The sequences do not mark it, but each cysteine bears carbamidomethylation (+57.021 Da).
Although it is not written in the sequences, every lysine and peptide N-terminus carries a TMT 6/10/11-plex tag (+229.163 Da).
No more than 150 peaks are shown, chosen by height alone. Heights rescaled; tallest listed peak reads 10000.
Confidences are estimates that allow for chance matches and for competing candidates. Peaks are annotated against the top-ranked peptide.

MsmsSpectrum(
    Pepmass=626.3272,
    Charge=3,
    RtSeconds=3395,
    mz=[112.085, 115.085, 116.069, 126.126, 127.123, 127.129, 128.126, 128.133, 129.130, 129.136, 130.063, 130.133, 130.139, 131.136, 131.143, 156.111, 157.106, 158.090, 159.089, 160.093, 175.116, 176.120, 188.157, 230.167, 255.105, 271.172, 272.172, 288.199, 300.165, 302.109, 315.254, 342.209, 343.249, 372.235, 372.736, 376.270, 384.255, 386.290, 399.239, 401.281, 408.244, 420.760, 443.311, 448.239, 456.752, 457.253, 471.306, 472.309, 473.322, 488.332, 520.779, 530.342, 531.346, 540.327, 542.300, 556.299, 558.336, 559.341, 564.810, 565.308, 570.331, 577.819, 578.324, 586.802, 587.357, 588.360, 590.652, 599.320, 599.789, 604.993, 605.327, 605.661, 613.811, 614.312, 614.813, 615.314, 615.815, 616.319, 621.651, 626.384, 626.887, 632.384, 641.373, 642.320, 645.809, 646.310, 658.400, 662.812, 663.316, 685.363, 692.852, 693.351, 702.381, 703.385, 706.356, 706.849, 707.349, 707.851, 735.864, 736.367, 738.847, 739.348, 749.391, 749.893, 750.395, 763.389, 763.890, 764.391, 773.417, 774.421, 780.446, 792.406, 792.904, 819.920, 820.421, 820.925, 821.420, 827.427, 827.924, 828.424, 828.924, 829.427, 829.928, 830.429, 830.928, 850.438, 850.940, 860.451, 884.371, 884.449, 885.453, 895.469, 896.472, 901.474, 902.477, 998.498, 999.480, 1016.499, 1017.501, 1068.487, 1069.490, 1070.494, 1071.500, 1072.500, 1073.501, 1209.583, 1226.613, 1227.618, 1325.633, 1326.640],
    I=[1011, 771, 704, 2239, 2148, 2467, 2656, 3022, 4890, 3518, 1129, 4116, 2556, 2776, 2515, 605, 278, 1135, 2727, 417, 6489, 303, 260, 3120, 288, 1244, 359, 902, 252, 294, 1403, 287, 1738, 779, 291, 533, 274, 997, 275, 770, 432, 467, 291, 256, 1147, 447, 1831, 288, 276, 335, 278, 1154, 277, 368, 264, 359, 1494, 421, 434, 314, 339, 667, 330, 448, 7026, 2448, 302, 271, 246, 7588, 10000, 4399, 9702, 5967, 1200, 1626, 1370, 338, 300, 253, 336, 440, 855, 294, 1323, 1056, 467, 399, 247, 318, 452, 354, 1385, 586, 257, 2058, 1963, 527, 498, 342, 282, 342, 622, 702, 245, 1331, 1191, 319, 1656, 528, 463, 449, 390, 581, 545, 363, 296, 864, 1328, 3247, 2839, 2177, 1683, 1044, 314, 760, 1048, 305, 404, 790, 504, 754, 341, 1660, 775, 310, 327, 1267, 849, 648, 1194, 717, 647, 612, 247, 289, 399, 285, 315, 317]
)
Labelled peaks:
175.116 y1
288.199 y2
401.281 y3
587.357 y4
702.381 y5
773.417 y6
901.474 y7
1016.499 y8
586.802 y9++
343.249 b1
471.306 b2
558.336 b3
645.809 b9++
738.847 b10++
157.106 y1-H2O
158.090 y1-NH3
271.172 y2-NH3
384.255 y3-NH3
570.331 y4-NH3
884.449 y7-NH3
998.498 y8-H2O
999.480 y8-NH3
540.327 b3-H2O
641.373 b4-CH4SO
1226.613 b9-CH4SO
315.254 a1
443.311 a2
530.342 a3
604.993 parent-CH4SO+++
112.085 R-NH3 immonium
159.089 W immonium
230.167 whole tag
126.126 reporter ion
127.123 reporter ion
127.129 reporter ion
128.126 reporter ion
128.133 reporter ion
129.130 reporter ion
129.136 reporter ion
130.133 reporter ion
130.139 reporter ion
131.136 reporter ion
131.143 reporter ion
160.093 W immonium M+1
176.120 y1 M+1
472.309 b2 M+1
531.346 a3 M+1
559.341 b3 M+1
588.360 y4 M+1
605.327 parent-CH4SO+++ M+1
605.661 parent-CH4SO+++ M+2
646.310 b9++ M+1
703.385 y5 M+1
739.348 b10++ M+1
774.421 y6 M+1
885.453 y7-NH3 M+1
902.477 y7 M+1
1017.501 y8 M+1
1227.618 b9-CH4SO M+1
Top hit: IQSM(+15.99)RDQADWLLR (very high)
Formula: C78[13C]4H134N23[15N]O24S
Error: -12.3 ppm
Intensity explained: 59%
Cleavages seen: 12 of 12
Protein match: Adenylate cyclase type 9 (Adcy9, P51830)
Protein's organism: Mus musculus
Observed mass: 1875.960 Da

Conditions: The sample was obtained from Mus musculus. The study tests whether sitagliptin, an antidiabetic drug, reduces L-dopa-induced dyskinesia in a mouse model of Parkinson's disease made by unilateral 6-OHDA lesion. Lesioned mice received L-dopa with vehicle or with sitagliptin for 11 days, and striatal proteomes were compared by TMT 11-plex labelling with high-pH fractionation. The sample: run type: fraction series; material: striatum; mixed conditions: vehicle + L-dopa and sitagliptin + L-dopa; fraction: fraction 01. The enzyme used for digestion was trypsin. Peptides were fragmented with HCD and the spectra were recorded on Orbitrap Exploris 240.